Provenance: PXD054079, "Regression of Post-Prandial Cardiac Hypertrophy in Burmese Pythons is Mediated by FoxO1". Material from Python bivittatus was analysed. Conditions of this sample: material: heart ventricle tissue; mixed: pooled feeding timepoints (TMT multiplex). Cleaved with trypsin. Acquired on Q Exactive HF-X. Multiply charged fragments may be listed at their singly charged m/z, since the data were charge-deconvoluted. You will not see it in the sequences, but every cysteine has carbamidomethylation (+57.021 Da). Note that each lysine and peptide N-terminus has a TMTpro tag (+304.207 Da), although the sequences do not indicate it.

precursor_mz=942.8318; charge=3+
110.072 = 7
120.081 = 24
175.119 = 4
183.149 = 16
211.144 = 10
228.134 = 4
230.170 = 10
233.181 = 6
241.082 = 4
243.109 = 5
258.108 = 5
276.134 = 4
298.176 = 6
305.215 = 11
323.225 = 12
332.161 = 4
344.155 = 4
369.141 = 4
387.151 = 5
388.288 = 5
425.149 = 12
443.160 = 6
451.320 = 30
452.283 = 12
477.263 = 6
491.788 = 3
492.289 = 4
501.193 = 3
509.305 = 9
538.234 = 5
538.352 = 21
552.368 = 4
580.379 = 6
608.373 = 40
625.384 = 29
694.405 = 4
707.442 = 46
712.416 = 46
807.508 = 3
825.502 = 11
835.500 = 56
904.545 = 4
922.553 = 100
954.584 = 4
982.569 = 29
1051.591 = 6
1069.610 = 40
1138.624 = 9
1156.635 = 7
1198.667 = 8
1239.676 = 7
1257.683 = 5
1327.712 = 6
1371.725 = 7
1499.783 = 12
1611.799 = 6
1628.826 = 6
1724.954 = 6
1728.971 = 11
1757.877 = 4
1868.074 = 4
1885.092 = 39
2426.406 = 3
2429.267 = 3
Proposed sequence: FGVVQFSSTNQEEFPLSSSK
Reliability: very high
Formula: C115[13C]14H198N26[15N]4O40; Bonds covered: 19 of 19; From protein: Collagen alpha-6(VI) chain (LOC103065903, A0A9F5IJ11); Organism: Python bivittatus; Precursor neutral mass: 2825.474 Da; Order not shown by the fragments: none
Marked peaks: {"y1+": 451.32, "y2+": 538.35, "y3+": 625.38, "y4+": 712.42, "y5+": 825.50, "y6+": 922.55, "y8+": 1198.67, "y9+": 1327.71, "b1+": 452.28, "b2+": 509.31, "b3+": 608.37, "b4+": 707.44, "b5+": 835.50, "b6+": 982.57, "b7+": 1069.61, "b8+": 1156.64, "b9+": 1257.68, "b10+": 1371.73, "b11+": 1499.78, "b12+": 1628.83, "b13+": 1757.88, "y4-H2O+": 694.41, "y6-H2O+": 904.55, "b7-H2O+": 1051.59, "b8-H2O+": 1138.62, "b9-H2O+": 1239.68, "b12-NH3+": 1611.80, "a3+": 580.38, "a5+": 807.51, "a6+": 954.58, "internal-PL-CO": 183.15, "internal-PL": 211.14, "internal-VQ": 228.13, "internal-NQ": 243.11, "internal-QE": 258.11, "internal-QF": 276.13, "internal-PLS": 298.18, "internal-TNQ": 344.16, "internal-QEE-H2O": 369.14, "internal-QEE": 387.15, "internal-NQEE": 501.19, "Imm-F": 120.08, "intact tag": 305.22}